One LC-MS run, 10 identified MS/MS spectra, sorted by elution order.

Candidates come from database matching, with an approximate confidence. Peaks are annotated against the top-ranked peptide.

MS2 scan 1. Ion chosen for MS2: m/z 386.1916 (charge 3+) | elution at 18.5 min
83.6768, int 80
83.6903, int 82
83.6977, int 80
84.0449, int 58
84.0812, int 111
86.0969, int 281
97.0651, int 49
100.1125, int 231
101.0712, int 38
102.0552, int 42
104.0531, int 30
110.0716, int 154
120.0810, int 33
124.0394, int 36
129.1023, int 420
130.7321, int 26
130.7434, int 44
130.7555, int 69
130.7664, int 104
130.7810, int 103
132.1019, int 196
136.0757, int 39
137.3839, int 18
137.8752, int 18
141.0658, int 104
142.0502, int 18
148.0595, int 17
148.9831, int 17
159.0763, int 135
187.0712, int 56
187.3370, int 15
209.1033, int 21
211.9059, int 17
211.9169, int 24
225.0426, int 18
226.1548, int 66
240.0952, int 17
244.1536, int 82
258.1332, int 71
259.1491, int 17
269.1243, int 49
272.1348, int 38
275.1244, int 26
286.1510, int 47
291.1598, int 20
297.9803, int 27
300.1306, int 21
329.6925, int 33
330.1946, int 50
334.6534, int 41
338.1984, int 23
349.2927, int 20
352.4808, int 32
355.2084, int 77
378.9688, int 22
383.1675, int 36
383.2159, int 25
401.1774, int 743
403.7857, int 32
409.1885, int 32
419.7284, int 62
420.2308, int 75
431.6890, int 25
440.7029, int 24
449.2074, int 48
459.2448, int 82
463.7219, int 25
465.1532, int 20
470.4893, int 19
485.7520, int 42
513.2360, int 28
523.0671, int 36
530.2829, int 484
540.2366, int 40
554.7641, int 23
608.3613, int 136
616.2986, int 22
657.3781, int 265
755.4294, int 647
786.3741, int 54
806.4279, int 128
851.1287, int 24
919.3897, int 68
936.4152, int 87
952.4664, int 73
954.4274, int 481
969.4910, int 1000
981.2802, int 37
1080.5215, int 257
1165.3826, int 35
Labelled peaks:
m/z 132.1019: y(1) +L
m/z 275.1244: b(2) +HH
m/z 540.2366: b(4) +QH
m/z 334.6534: b(5)++ +Q
m/z 449.2074: b(7)++ +TQ
m/z 954.4274: b(8) +G
m/z 513.2360: b(9)++ +A
m/z 936.4152: b(8)-H2O
m/z 84.0449: imm. Q-NH3
m/z 86.0969: imm. L/I
m/z 101.0712: imm. Q
m/z 110.0716: imm. H
Match: HHQHQTQGAL
ID confidence: 0.99
Lower-ranked matches: none found
Neutral mass: 1155.553 Da
Order taken from the database: Q3-H4, T6-Q7
Another precursor seems to contribute: ERDPKAHRF, charge 3, m/z 385.87; its peaks: b(2) 286.1510, b(3) 401.1774, y(3) 459.2448, y(4) 530.2829, y(6) 755.4294

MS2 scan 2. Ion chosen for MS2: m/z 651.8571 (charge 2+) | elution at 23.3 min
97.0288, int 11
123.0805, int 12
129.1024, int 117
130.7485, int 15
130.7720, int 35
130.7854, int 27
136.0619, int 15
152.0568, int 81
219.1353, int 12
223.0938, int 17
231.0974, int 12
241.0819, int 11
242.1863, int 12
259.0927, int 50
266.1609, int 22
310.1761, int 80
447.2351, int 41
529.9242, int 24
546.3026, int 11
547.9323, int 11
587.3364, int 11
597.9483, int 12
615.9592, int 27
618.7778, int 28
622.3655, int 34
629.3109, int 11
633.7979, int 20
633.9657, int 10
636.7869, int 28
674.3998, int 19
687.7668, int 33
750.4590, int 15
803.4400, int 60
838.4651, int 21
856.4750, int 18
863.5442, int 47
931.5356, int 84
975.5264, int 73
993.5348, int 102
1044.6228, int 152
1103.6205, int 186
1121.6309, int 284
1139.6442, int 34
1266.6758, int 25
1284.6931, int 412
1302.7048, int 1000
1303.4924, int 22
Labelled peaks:
m/z 310.1761: y(2) +KY
m/z 447.2351: y(3) +H
m/z 546.3026: y(4) +V
m/z 674.3998: y(5) +K
m/z 803.4400: y(6) +E
m/z 931.5356: y(7) +K
m/z 1044.6228: y(8) +I
m/z 587.3364: y(9)++ +E
m/z 259.0927: b(2) +EE
m/z 629.3109: b(5) +IKE
m/z 856.4750: b(7) +KV
m/z 993.5348: b(8) +H
m/z 1121.6309: b(9) +K
m/z 241.0819: b(2)-H2O
m/z 838.4651: b(7)-H2O
m/z 975.5264: b(8)-H2O
m/z 1103.6205: b(9)-H2O
m/z 231.0974: a(2)
m/z 1302.7048: parent
Match: EEIKEKVHKY
ID confidence: 0.99
Lower-ranked matches: none found
Neutral mass: 1301.700 Da
Order taken from the database: none

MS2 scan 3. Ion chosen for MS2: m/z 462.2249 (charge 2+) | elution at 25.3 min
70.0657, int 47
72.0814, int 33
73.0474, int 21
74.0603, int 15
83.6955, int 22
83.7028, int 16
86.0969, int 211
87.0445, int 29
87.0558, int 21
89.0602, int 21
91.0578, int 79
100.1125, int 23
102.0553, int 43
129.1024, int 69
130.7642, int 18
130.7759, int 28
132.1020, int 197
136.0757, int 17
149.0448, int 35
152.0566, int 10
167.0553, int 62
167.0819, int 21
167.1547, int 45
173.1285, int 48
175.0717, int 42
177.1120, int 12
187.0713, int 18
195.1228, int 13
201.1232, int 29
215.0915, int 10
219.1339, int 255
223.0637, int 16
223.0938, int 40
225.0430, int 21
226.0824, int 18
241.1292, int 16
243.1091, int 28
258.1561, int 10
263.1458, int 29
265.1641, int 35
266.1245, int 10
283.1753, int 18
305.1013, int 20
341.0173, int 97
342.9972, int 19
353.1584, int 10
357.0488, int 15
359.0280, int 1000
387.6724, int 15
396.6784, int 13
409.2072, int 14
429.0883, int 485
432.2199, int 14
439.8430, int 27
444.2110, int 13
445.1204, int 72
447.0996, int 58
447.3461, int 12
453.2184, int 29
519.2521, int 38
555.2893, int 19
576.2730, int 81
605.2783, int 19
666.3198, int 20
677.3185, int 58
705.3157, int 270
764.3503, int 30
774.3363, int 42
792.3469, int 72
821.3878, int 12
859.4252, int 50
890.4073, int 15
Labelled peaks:
m/z 132.1020: y(1) +L
m/z 219.1339: y(2) +S
m/z 258.1561: b(2) +TR
m/z 432.2199: b(4) +SS
m/z 519.2521: b(5) +S
m/z 576.2730: b(6) +G
m/z 705.3157: b(7) +E
m/z 353.1584: b(7)++
m/z 792.3469: b(8) +S
m/z 396.6784: b(8)++
m/z 201.1232: y(2)-H2O
m/z 241.1292: b(2)-NH3
m/z 774.3363: b(8)-H2O
m/z 387.6724: b(8)-H2O++
m/z 74.0603: a(1)
m/z 677.3185: a(7)
m/z 764.3503: a(8)
m/z 453.2184: parent-H2O++
m/z 86.0969: imm. L/I
m/z 102.0553: imm. E
Match: TRSSSGESL
ID confidence: 0.99
Lower-ranked matches: none found
Neutral mass: 922.435 Da
Order taken from the database: T1-R2

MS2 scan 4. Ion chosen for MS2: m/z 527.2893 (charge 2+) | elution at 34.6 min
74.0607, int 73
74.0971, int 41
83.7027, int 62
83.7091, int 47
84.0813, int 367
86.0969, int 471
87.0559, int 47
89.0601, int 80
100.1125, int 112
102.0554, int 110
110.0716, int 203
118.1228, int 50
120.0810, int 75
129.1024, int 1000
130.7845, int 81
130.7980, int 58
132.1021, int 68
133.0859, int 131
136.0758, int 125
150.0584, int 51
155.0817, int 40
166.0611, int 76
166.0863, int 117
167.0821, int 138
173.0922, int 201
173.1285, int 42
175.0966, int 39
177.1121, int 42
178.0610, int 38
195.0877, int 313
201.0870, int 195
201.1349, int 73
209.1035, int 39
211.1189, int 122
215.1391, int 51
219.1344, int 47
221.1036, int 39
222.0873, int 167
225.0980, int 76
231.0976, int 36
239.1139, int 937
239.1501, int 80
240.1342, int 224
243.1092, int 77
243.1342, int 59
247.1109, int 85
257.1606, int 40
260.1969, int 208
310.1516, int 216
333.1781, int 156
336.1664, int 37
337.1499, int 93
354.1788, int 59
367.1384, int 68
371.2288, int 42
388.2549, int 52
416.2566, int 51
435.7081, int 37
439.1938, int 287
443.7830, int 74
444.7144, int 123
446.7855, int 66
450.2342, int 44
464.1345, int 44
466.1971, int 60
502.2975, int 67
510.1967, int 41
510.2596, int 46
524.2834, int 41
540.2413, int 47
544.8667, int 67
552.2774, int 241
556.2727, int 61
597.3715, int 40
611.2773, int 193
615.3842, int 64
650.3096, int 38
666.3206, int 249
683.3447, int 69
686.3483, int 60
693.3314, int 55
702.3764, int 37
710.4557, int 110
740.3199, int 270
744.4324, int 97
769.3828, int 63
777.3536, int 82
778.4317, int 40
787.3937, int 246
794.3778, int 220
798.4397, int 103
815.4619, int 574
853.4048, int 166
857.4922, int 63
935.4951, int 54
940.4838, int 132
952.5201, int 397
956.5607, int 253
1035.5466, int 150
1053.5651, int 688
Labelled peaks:
m/z 132.1021: y(1) +L
m/z 260.1969: y(2) +K
m/z 388.2549: y(3) +Q
m/z 502.2975: y(4) +N
m/z 615.3842: y(5) +I
m/z 744.4324: y(6) +E
m/z 815.4619: y(7) +A
m/z 952.5201: y(8) +H
m/z 239.1139: b(2) +TH
m/z 310.1516: b(3) +A
m/z 439.1938: b(4) +E
m/z 552.2774: b(5) +I
m/z 666.3206: b(6) +N
m/z 794.3778: b(7) +Q
m/z 371.2288: y(3)-NH3
m/z 798.4397: y(7)-NH3
m/z 935.4951: y(8)-NH3
m/z 221.1036: b(2)-H2O
m/z 777.3536: b(7)-NH3
m/z 74.0607: a(1)
m/z 211.1189: a(2)
m/z 524.2834: a(5)
m/z 1053.5651: parent
m/z 84.0813: imm. K-NH3
m/z 86.0969: imm. L/I
m/z 87.0559: imm. N
m/z 102.0554: imm. E
m/z 110.0716: imm. H
Match: THAEINQKL
ID confidence: 0.99
Lower-ranked matches: none found
Neutral mass: 1052.564 Da
Order taken from the database: none

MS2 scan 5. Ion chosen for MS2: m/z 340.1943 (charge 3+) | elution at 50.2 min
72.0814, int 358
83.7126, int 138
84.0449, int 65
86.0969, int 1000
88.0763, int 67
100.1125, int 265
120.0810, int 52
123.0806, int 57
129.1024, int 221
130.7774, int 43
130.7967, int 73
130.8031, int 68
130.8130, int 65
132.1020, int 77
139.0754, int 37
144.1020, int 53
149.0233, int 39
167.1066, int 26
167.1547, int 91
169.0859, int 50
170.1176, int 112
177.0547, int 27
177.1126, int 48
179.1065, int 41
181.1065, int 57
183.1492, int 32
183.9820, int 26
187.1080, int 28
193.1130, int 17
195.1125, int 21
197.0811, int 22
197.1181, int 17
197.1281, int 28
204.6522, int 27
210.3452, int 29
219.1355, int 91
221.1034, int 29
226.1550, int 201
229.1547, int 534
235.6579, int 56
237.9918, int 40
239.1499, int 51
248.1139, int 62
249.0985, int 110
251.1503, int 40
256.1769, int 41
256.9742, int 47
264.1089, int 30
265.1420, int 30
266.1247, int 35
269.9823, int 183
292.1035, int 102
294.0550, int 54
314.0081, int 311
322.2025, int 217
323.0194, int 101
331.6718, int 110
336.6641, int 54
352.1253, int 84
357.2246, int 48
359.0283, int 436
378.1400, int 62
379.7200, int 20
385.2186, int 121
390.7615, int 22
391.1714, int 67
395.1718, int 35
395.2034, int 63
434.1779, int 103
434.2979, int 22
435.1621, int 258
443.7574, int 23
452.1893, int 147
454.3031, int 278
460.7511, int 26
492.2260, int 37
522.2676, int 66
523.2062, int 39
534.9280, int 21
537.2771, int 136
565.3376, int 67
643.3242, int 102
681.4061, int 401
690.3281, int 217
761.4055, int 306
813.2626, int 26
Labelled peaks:
m/z 132.1020: y(1) +L
m/z 229.1547: y(2) +P
m/z 454.3031: y(4) +PK
m/z 266.1247: b(2) +QH
m/z 395.1718: b(3) +E
m/z 452.1893: b(4) +G
m/z 248.1139: b(2)-H2O
m/z 249.0985: b(2)-NH3
m/z 378.1400: b(3)-NH3
m/z 434.1779: b(4)-H2O
m/z 435.1621: b(4)-NH3
m/z 84.0449: imm. E-H2O
m/z 86.0969: imm. L/I
Match: QHEGLPKPL
ID confidence: 0.99
Lower-ranked matches: none found
Neutral mass: 1017.561 Da
Order taken from the database: Q1-H2, P6-K7

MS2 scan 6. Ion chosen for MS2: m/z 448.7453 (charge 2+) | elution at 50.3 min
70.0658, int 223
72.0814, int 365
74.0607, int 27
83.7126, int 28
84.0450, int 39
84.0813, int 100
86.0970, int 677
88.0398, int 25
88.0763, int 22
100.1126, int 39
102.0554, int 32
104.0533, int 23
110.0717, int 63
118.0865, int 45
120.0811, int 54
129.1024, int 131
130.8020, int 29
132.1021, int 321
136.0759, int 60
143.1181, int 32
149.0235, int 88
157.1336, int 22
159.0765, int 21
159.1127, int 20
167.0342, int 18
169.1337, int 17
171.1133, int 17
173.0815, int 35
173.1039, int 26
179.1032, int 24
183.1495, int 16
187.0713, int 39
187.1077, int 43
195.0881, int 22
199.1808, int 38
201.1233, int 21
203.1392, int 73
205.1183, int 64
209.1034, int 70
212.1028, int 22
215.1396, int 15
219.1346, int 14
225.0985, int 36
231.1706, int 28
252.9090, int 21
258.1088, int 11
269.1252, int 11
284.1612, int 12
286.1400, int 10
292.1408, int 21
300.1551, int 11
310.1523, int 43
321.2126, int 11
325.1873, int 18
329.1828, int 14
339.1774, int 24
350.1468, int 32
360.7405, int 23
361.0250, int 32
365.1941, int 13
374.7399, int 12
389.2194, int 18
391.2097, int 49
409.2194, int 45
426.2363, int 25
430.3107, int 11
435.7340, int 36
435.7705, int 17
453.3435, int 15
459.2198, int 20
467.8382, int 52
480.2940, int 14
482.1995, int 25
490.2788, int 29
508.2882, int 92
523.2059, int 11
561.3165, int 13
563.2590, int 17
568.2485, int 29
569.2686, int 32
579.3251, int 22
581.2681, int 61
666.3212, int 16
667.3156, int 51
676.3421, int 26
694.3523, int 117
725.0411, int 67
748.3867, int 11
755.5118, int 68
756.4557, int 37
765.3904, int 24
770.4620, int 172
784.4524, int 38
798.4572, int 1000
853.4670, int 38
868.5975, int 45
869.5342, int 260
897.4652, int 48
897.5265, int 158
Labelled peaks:
m/z 132.1021: y(1) +L
m/z 203.1392: y(2) +A
m/z 209.1034: b(2) +AH
m/z 310.1523: b(3) +T
m/z 409.2194: b(4) +V
m/z 508.2882: b(5) +V
m/z 579.3251: b(6) +A
m/z 694.3523: b(7) +D
m/z 765.3904: b(8) +A
m/z 300.1551: y(3)-H2O
m/z 292.1408: b(3)-H2O
m/z 391.2097: b(4)-H2O
m/z 490.2788: b(5)-H2O
m/z 561.3165: b(6)-H2O
m/z 676.3421: b(7)-H2O
m/z 480.2940: a(5)
m/z 258.1088: int(ADA)
m/z 286.1400: int(VAD)
m/z 72.0814: imm. V
m/z 74.0607: imm. T
m/z 86.0970: imm. L/I
m/z 88.0398: imm. D
m/z 110.0717: imm. H
Match: AHTVVADAL
ID confidence: 0.99
Lower-ranked matches: none found
Neutral mass: 895.476 Da
Order taken from the database: A1-H2

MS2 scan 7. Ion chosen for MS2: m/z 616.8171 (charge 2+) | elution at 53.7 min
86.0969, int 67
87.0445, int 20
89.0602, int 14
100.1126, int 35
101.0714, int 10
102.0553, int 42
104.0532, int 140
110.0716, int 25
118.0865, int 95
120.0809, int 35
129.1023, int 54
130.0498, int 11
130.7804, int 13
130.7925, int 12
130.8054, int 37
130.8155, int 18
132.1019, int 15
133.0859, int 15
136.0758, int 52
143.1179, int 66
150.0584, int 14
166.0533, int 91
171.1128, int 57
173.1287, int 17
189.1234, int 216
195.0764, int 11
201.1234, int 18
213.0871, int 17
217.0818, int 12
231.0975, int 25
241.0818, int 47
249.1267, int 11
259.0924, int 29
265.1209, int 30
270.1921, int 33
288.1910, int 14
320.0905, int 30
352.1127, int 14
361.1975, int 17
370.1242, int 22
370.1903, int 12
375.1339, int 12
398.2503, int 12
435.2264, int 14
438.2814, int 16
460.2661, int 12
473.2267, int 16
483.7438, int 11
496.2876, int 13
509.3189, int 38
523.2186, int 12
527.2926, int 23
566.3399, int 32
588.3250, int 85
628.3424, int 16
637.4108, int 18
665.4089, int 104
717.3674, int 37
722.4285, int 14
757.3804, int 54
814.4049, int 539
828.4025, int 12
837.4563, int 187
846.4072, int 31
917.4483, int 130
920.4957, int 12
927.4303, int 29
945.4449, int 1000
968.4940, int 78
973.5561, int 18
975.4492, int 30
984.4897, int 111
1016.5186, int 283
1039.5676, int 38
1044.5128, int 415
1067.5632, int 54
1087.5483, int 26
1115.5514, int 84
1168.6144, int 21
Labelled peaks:
m/z 118.0865: y(1) +V
m/z 189.1234: y(2) +A
m/z 288.1910: y(3) +V
m/z 270.1921: b(2) +RL
m/z 398.2503: b(3) +Q
m/z 527.2926: b(4) +E
m/z 628.3424: b(5) +T
m/z 757.3804: b(6) +E
m/z 814.4049: b(7) +G
m/z 945.4449: b(8) +M
m/z 473.2267: b(8)++
m/z 1044.5128: b(9) +V
m/z 1115.5514: b(10) +A
m/z 171.1128: y(2)-H2O
m/z 370.1903: b(6)-H2O++
m/z 927.4303: b(8)-H2O
m/z 917.4483: a(8)
m/z 1016.5186: a(9)
m/z 1087.5483: a(10)
m/z 213.0871: int(ET-H2O)
m/z 231.0975: int(ET)
m/z 86.0969: imm. L/I
m/z 101.0714: imm. Q
m/z 102.0553: imm. E
m/z 104.0532: imm. M
Match: RLQETEGMVAV
ID confidence: 0.99
Lower-ranked matches: none found
Neutral mass: 1231.620 Da
Order taken from the database: R1-L2
Another precursor seems to contribute: RLPAAGVGDMVM[+15.9949], charge 2, m/z 616.81; its peaks: y(1) 166.0533, y(2) 265.1209, b(4) 438.2814, b(5) 509.3189, b(6) 566.3399, b(7) 665.4089, b(8) 722.4285, b(9) 837.4563, b(10) 968.4940, b(11) 1067.5632

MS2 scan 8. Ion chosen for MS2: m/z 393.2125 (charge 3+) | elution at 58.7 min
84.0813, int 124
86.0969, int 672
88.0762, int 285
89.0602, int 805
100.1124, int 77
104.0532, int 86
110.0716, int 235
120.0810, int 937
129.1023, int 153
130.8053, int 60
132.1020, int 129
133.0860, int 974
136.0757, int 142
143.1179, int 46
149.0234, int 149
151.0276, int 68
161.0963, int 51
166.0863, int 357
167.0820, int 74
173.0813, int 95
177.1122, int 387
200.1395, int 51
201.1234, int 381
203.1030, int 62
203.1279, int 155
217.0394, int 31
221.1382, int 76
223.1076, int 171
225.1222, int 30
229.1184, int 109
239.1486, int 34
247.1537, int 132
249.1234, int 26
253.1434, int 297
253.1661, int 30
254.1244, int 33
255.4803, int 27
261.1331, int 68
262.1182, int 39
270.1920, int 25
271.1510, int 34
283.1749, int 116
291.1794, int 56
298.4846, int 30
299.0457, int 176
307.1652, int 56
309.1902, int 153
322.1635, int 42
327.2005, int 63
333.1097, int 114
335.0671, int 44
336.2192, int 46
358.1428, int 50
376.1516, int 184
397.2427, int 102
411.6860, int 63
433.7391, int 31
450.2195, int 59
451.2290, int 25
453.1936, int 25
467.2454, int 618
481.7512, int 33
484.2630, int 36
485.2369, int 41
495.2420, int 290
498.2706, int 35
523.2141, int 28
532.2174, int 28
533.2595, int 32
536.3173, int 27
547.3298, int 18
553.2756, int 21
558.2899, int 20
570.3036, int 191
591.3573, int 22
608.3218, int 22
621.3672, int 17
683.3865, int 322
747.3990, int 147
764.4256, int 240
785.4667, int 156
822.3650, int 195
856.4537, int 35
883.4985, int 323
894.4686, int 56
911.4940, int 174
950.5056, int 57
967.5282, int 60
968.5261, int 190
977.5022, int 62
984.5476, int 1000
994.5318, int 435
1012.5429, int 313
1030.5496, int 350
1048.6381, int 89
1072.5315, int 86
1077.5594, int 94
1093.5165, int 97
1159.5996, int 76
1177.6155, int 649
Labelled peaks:
m/z 166.0863: y(1) +F
m/z 570.3036: y(4) +RFT
m/z 683.3865: y(5) +L
m/z 271.1510: b(2) +NR
m/z 495.2420: b(4) +SH
m/z 608.3218: b(5) +L
m/z 764.4256: b(6) +R
m/z 911.4940: b(7) +F
m/z 1012.5429: b(8) +T
m/z 249.1234: y(2)-H2O
m/z 553.2756: y(4)-NH3
m/z 253.1434: b(2)-H2O
m/z 254.1244: b(2)-NH3
m/z 747.3990: b(6)-NH3
m/z 894.4686: b(7)-NH3
m/z 994.5318: b(8)-H2O
m/z 467.2454: a(4)
m/z 883.4985: a(7)
m/z 984.5476: a(8)
m/z 1177.6155: parent
m/z 86.0969: imm. L/I
m/z 110.0716: imm. H
m/z 120.0810: imm. F
Match: NRSHLRFTF
ID confidence: 0.99
Lower-ranked matches: none found
Neutral mass: 1176.616 Da
Order taken from the database: N1-R2, S3-H4

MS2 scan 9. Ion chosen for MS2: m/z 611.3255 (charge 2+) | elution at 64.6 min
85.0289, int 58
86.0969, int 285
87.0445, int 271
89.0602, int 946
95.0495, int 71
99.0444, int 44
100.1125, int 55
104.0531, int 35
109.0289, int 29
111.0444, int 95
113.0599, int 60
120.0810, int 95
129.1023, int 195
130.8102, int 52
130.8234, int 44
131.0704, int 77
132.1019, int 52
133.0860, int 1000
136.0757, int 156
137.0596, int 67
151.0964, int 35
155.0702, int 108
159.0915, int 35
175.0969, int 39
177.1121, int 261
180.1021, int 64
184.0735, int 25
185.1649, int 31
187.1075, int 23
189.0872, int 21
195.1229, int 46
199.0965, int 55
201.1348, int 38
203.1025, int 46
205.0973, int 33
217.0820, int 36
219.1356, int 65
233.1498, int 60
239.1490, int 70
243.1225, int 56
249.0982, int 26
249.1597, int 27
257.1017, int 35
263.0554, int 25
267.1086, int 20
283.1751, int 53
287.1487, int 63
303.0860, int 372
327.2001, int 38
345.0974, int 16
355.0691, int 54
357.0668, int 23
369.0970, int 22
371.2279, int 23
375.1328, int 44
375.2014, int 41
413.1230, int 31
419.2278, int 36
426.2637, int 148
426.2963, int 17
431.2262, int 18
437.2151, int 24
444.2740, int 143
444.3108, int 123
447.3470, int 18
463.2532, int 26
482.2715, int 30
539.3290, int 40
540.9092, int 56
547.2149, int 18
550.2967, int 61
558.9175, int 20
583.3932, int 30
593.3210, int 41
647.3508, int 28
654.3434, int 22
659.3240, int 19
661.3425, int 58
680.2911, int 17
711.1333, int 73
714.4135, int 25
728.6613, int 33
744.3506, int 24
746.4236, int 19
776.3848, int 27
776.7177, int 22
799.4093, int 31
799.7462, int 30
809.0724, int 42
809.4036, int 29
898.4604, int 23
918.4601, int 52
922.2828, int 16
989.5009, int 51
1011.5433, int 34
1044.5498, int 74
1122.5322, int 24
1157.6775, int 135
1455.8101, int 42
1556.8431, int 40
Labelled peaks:
m/z 132.1019: y(1) +L
m/z 233.1498: y(2) +T
m/z 267.1086: b(2) +EH
m/z 437.2151: b(4) +AV
m/z 550.2967: b(5) +L
m/z 647.3508: b(6) +P
m/z 746.4236: b(7) +V
m/z 431.2262: b(8)++ +D
m/z 918.4601: b(9) +G
m/z 989.5009: b(10) +A
m/z 654.3434: y(7)-H2O
m/z 249.0982: b(2)-H2O
m/z 86.0969: imm. L/I
Match: EHAVLPVDGATL
ID confidence: 0.90
Lower-ranked matches: none found
Neutral mass: 1220.636 Da
Order taken from the database: E1-H2, A3-V4

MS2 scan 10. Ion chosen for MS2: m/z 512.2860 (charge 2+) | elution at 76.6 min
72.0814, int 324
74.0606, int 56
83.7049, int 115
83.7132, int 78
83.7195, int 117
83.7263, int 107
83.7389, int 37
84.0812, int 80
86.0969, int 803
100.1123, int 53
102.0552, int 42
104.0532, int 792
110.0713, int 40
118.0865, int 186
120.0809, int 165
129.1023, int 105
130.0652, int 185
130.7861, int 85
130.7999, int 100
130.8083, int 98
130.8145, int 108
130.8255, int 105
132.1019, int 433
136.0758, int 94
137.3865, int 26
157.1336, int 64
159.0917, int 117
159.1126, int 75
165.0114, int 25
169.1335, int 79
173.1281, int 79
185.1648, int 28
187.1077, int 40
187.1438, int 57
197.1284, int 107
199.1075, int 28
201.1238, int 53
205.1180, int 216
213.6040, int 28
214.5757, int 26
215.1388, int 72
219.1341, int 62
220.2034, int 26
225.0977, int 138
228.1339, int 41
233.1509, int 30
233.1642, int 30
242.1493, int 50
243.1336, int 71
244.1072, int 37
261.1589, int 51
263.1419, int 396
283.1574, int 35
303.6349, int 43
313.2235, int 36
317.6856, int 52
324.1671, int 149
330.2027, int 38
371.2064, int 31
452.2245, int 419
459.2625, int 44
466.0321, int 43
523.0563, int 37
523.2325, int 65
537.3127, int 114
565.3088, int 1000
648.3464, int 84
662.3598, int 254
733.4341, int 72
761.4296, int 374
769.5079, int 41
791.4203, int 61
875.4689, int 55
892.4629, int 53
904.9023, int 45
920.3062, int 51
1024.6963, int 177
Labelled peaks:
m/z 132.1019: y(1) +L
m/z 263.1419: y(2) +M
m/z 459.2625: y(4) +PV
m/z 225.0977: b(2) +SH
m/z 324.1671: b(3) +V
m/z 452.2245: b(4) +Q
m/z 565.3088: b(5) +I
m/z 283.1574: b(5)++
m/z 662.3598: b(6) +P
m/z 761.4296: b(7) +V
m/z 892.4629: b(8) +M
m/z 537.3127: a(5)
m/z 733.4341: a(7)
m/z 169.1335: int(PV-CO)
m/z 197.1284: int(PV)
m/z 228.1339: int(VQ)
m/z 242.1493: int(QI)
m/z 72.0814: imm. V
m/z 86.0969: imm. L/I
m/z 104.0532: imm. M
m/z 110.0713: imm. H
Match: SHVQIPVML
ID confidence: 0.99
Lower-ranked matches: none found
Neutral mass: 1022.557 Da
Order taken from the database: S1-H2

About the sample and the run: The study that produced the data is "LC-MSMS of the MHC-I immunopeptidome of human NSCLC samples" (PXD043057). Species sampled: Homo sapiens. Frozen tumor tissue homogenized in CHAPS lysis buffer; MHC I complexes immunoprecipitated with W6/32 antibody beads, acid-eluted, peptides desalted on C18 stage tips; label-free nanoLC-MS/MS (C18, positive mode) on Q Exactive HF or Orbitrap Exploris 480. Proteolytic digestion was not part of the sample preparation.